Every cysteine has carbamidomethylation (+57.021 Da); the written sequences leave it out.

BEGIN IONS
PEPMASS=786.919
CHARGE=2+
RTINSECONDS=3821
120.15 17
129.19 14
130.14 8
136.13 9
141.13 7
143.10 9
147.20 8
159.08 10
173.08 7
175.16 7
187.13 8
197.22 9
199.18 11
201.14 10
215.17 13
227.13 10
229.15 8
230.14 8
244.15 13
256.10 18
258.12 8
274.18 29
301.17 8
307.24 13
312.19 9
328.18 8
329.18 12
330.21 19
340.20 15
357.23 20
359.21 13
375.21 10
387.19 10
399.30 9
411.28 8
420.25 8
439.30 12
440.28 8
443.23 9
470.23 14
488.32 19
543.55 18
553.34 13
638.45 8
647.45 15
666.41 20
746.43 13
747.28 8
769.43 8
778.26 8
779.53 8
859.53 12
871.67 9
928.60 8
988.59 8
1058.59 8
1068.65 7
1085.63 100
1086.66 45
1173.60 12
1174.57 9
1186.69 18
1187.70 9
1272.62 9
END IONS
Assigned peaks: 129.19 y_1-H2O, 141.13 b_2-H2O, 147.20 y_1, 159.08 b_2, 256.10 b_3-H2O, 274.18 b_3, 307.24 y_2, 359.21 a_4, 387.19 b_4, 420.25 y_3, 470.23 b_5-H2O, 488.32 b_5, 543.55 y_9^2, 647.45 y_5, 746.43 y_6, 778.26 parent-H2O^2, 859.53 y_7, 988.59 y_8, 1068.65 y_9-NH3, 1085.63 y_9, 1086.66 y_9 iso1, 1186.69 y_10, 1187.70 y_10 iso1
Best hit: ASDLTPELVNILCK (confidence 0.99)
PTMs: only the fixed ones | Elemental formula: C68H117N17O23S | Bond coverage: 11 of 13 | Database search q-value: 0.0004 | Neutral mass: 1571.823 Da

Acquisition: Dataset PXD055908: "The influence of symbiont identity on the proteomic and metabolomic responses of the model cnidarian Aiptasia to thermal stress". Sampled organism(s): Exaiptasia diaphana. Experimental condition: material: host tissue fraction (symbionts removed). The peptides come from proteins digested with trypsin. Precursors were fragmented using HCD; instrument: Orbitrap Fusion Lumos. The fragment scans are low resolution (about ±0.5 m/z).